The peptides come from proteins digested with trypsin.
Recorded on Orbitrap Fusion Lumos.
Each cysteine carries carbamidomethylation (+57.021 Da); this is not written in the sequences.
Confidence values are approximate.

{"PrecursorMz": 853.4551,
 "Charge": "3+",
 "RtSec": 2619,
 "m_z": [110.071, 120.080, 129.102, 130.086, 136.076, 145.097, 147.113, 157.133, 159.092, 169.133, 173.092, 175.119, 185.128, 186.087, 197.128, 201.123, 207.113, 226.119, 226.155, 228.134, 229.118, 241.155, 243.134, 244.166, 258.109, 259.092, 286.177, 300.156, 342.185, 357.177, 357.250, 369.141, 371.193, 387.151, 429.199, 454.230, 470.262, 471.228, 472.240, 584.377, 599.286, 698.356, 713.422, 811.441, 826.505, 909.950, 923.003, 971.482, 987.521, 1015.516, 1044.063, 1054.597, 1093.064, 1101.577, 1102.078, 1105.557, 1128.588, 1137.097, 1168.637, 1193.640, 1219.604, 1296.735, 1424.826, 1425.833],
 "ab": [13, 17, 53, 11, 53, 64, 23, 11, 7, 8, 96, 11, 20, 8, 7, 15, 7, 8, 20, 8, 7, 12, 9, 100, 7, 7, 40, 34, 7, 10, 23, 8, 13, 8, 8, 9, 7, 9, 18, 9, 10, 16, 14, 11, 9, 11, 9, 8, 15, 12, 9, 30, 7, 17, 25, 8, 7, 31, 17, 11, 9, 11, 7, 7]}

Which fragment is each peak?
y1-H2O+	129.10
y1-NH3+	130.09
imm Y	136.08
a2+	145.10
y1+	147.11
int(AI-CO)	157.13
b2+	173.09
int(AI)	185.13
int(DI-CO)	201.12
y2-H2O+	226.16
int(QV)	228.13
int(DI)	229.12
int(IE)	243.13
y2+	244.17
int(EQ)	258.11
int(EE)	259.09
b3+	286.18
int(IAD)	300.16
int(PMI)	342.19
int(EQV)	357.18
y3+	357.25
int(EEQ-H2O)	369.14
int(IEQ)	371.19
int(EEQ)	387.15
int(ADIE)	429.20
b5-H2O+	454.23
int(IEQV)	470.26
int(PMIE)	471.23
b5+	472.24
y5+	584.38
int(PMIEQ)	599.29
int(PMIEQV)	698.36
y6+	713.42
y7+	826.51
y15++	923.00
y16++	987.52
y17++	1044.06
y9+	1054.60
y19-NH3++	1128.59
y19++	1137.10
y10+	1168.64
y20++	1193.64
y11+	1296.74
y12+	1424.83
y12+ M+1	1425.83

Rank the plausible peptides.
1) TAIADIEEQYKKNPMIEQVLPK, 99%

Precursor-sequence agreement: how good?
The calculated m/z is 853.4560, so the error is -1.1 ppm.

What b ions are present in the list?
b2, b3 and b5.

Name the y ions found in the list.
y1, y2, y3, y5, y6, y7, y9, y10, y11, y12, y15, y16, y17, y19 and y20.